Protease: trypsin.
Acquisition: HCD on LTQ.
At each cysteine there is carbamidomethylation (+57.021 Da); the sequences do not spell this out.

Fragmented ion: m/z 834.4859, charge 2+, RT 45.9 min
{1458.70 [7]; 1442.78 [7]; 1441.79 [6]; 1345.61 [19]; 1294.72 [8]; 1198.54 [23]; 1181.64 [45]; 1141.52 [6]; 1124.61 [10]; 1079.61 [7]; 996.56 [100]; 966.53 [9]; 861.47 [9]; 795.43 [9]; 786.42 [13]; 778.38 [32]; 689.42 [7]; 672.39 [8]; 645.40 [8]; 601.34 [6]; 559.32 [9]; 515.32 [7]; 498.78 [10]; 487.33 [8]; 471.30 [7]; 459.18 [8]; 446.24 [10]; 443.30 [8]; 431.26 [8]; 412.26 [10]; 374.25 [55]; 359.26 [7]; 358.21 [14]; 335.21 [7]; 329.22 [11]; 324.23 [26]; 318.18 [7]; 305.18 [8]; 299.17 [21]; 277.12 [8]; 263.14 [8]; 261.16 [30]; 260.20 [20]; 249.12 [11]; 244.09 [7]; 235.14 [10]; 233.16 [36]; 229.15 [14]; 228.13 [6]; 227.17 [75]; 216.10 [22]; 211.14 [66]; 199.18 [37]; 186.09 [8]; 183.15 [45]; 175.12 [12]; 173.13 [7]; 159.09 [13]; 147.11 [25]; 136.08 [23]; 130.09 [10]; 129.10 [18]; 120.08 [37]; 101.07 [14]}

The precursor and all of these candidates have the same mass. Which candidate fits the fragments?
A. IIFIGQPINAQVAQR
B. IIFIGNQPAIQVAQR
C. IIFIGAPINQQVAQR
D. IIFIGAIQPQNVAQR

Answer: A
Matched b and y ions stand at 12 for A, 9 for B, 9 for C and 8 for D.

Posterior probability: 0.99
Explained peaks: 101.07 Q immonium; 120.08 F immonium; 175.12 y1; 199.18 a2; 227.17 b2; 299.17 int(IGQ); 318.18 int(FIG); 374.25 b3; 431.26 int(IFIG); 446.24 int(FIGQ); 487.33 b4; 498.78 y9^2; 601.34 y5; 786.42 y7; 996.56 y9; 1124.61 y10; 1181.64 y11; 1294.72 y12; 1441.79 y13
Probably mixed in: NTNEMLNYGLTIASK (2+), giving 147.11 y1; 216.10 b2; 305.18 y3; 459.18 b4; 966.53 y9; 1079.61 y10